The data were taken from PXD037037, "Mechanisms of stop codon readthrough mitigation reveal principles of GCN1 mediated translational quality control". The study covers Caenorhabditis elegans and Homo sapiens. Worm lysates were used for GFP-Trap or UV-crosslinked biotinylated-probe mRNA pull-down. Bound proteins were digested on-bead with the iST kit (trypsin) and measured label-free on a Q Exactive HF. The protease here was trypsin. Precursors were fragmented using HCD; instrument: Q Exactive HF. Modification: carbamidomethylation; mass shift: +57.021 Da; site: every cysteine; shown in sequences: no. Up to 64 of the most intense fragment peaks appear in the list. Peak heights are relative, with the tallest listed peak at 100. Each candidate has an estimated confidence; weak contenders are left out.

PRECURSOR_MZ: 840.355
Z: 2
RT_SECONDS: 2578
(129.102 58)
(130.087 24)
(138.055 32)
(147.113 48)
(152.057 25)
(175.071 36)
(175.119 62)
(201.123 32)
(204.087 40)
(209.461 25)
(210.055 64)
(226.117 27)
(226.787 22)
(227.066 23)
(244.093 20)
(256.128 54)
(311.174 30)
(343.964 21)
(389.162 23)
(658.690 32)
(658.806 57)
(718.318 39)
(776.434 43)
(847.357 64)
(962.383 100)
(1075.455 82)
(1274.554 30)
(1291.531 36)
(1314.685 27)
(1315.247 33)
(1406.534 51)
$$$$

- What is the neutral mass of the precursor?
  1678.695 Da, from (m/z − 1.00728) × 2.

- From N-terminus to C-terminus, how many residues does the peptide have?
  15 residues in total.

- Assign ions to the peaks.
  175.119 [y1 +R], 847.357 [y7], 1075.455 [y9 +ID], 1291.531 [y11 +SE], 1406.534 [y12 +D], 175.071 [b2 +SS], 389.162 [b4 +VD], 718.318 [b7 +SEI], 962.383 [b9 +DE], 256.128 [b3-H2O]

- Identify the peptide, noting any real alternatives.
  SSVDSEIDEENGNER, secure

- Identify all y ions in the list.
  y1, y7, y9, y11 and y12.